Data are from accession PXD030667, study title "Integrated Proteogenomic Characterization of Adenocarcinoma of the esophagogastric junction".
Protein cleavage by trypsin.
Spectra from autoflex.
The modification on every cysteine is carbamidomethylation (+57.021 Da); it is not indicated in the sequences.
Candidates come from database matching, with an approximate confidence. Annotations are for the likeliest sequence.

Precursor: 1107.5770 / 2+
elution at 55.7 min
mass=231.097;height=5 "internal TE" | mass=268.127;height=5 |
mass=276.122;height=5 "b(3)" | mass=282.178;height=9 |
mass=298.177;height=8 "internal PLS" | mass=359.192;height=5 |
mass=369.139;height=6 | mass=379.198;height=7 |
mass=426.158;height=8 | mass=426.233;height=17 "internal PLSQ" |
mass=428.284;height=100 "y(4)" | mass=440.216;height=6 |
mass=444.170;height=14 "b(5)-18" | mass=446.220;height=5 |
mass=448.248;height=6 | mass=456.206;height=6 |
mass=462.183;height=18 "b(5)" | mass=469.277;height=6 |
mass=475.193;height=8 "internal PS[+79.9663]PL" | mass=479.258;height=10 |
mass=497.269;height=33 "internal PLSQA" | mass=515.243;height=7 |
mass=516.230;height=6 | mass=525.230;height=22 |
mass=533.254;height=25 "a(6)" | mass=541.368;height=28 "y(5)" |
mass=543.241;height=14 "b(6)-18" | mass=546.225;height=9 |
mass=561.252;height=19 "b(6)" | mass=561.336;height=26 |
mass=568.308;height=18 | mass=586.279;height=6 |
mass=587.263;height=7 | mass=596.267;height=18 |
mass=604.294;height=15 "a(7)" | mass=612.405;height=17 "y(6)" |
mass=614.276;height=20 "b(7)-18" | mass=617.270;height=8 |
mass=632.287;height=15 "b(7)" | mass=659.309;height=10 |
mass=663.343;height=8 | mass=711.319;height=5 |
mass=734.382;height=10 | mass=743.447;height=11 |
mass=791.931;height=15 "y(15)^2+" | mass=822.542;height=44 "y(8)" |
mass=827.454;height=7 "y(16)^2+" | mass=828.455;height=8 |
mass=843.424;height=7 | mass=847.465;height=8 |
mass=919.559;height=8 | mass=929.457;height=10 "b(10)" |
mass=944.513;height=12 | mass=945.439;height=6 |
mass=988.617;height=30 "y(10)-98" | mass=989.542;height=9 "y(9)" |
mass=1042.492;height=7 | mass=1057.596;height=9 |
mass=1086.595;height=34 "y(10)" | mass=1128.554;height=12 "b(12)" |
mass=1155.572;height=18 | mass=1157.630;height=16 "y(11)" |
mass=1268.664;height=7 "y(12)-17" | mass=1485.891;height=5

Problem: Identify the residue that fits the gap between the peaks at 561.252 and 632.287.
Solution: The spacing of 71.035 matches alanine (A), whose residue mass is 71.037.

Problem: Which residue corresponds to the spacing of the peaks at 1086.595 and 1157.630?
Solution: It works out to 71.035, which fits alanine (A) (residue mass 71.037).

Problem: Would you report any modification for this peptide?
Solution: Yes, the peptide is modified: phosphorylation on S14.

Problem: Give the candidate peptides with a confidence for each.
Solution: SSTEGVAPLSQAPS[+79.9663]PLAIPAIK
Match confidence: 0.99

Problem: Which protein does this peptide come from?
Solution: Nuclear factor related to kappa-B-binding protein (NFRKB, Q6P4R8), residues 338 to 359.